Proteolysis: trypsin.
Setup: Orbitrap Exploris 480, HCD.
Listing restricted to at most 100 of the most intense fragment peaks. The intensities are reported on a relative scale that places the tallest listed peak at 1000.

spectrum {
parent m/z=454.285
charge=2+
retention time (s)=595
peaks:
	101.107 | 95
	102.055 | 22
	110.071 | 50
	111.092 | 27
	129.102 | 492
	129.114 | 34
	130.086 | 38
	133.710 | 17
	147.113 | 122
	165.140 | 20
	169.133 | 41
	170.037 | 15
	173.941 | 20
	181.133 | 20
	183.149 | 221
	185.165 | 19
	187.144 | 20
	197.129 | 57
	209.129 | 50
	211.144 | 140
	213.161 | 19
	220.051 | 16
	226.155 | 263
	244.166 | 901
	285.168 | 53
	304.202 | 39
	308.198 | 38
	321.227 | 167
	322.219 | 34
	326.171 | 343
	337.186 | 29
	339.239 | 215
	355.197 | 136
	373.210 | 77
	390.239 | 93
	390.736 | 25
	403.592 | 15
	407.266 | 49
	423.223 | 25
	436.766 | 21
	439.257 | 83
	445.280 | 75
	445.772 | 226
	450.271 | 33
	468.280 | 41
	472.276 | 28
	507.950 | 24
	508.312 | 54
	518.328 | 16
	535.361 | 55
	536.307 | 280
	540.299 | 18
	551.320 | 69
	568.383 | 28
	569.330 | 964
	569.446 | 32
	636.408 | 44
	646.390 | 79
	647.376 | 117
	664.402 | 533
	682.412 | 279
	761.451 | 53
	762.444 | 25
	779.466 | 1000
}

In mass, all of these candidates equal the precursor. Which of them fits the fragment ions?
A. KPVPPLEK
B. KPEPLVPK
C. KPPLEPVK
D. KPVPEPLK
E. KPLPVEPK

The answer is E. Count of matched b and y ions: 6 for A, 9 for B, 7 for C, 7 for D and 14 for E.

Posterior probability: 0.99
Assigned peaks:
y_7 779.466
y_5 569.330
y_2 244.166
b_6 664.402
y_1-H2O 129.102
int. PVE 326.171
int. PLPVE 536.307
y_6 682.412
b_2 226.155
parent-NH3++ 445.772
int. PL-CO 183.149
b_3 339.239
b_3-H2O 321.227
int. PL 211.144
y_3-H2O 355.197
y_1 147.113
b_6-NH3 647.376
a_1 101.107
y_7++ 390.239
int. LPVE 439.257
b_6-H2O 646.390
y_3 373.210
parent-H2O++ 445.280
y_5-H2O 551.320
int. PV 197.129
b_5 535.361
y_5++ 285.168
b_7 761.451
b_2-NH3 209.129
int. PLPV 407.266
a_6 636.408
int. PV-CO 169.133
int. PLP 308.198
y_1-NH3 130.086
y_4 472.276
y_7-NH3 762.444
int. PVEP 423.223
imm. E 102.055
b_5-NH3 518.328